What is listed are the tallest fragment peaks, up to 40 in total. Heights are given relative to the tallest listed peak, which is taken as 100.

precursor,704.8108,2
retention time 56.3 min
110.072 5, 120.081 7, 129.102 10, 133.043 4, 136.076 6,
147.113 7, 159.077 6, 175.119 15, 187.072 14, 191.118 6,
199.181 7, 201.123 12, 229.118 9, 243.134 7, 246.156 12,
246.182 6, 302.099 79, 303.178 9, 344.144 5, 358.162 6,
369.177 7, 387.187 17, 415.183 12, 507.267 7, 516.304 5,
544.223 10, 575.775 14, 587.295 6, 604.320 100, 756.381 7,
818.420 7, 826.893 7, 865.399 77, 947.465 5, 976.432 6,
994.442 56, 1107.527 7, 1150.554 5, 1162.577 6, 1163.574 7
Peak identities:
mz,ion
175.119,y1
303.178,y2
507.267,y4
604.320,y5
865.399,y7
994.442,y8
1107.527,y9
187.072,b2
302.099,b3
415.183,b4
544.223,b5
587.295,y5-NH3
976.432,y8-H2O
159.077,a2
387.187,a4
201.123,int. DL-CO
229.118,int. DL
243.134,int. LE
344.144,int. DDL
358.162,int. DLE
120.081,imm(F)
133.043,imm(C(cam))
Candidates:
* ADDLEC[Carbamidomethyl]TPGFQR [99%]
Theoretical neutral mass: 1407.6089 Da
Precursor error: -1.3 ppm
Share of listed intensity explained: 79%
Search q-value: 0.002
Neutral mass: 1407.607 Da
Peptide ends: one end was not made by the enzyme
Residues the ladder does not order: A1-D2, C6-T7, G9-F10

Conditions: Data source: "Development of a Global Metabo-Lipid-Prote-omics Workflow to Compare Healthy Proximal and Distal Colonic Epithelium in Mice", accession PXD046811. Sample organism: Mus musculus. Recorded for this sample: genotype: wild type; health: healthy. Digestion was done with trypsin. Fragmentation by HCD; spectra measured on Q Exactive HF-X.